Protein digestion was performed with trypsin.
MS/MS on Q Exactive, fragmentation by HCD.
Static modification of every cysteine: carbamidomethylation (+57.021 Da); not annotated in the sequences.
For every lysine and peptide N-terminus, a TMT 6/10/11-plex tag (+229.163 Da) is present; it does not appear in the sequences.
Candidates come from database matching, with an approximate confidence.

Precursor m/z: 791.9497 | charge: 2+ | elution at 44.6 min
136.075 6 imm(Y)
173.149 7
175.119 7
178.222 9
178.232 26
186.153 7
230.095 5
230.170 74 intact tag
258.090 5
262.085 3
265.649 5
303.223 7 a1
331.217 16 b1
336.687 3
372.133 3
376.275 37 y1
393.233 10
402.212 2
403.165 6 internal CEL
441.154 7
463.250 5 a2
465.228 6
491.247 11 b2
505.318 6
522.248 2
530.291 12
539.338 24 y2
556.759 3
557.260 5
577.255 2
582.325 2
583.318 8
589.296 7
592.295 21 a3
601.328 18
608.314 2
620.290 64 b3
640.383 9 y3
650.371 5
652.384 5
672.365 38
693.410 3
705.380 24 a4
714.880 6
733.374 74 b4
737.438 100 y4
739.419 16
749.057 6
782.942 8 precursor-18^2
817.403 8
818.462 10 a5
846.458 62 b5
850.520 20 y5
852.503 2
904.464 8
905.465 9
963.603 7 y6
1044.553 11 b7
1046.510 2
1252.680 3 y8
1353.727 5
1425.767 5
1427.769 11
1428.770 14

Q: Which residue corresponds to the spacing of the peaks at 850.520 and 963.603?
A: For a gap of 113.083, the match is leucine or isoleucine (L/I), with residue mass 113.084.

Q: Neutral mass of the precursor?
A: Take the m/z, subtract 1.00728, multiply what remains by 2, and you get 1581.885 Da.

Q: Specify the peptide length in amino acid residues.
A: Number of residues: 9.

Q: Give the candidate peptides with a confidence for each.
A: TCELLPTYK (confidence 99%)

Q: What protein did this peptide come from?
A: Serpin family B member 9 (Serpinb9, A0A8I6A0T8), residues 119 to 127.

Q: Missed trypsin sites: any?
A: None present.

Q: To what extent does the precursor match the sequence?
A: The theoretical m/z is 791.9494, which gives an error of +0.4 ppm.